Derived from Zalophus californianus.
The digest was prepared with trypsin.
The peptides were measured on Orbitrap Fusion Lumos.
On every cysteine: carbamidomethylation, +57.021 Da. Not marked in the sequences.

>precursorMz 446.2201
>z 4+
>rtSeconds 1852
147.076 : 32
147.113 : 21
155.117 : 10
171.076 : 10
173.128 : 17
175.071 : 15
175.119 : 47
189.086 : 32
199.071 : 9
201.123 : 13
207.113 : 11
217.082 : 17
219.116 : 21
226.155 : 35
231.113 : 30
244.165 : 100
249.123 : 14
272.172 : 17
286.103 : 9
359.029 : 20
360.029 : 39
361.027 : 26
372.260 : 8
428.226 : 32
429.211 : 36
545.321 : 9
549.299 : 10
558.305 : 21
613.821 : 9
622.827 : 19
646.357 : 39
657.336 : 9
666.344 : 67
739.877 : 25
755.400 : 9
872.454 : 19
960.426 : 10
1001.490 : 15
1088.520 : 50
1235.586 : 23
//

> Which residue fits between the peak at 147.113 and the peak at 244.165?
It works out to 97.052, which fits proline (P) (residue mass 97.053).

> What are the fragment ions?
  147.113 y1
  244.165 y2
  372.260 y3
  558.305 y9^2
  622.827 y10^2
  666.344 y11^2
  739.877 y12^2
  175.071 b2
  226.155 y2-18
  549.299 y9-18^2
  613.821 y10-18^2
  657.336 y11-18^2
  286.103 b3-18
  147.076 a2

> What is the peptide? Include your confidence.
SSEFSEEREESLKPK
P(correct): 99%
Other possibilities: none

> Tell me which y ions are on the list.
y1, y2, y3, y9, y10, y11 and y12.

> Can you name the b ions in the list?
b2.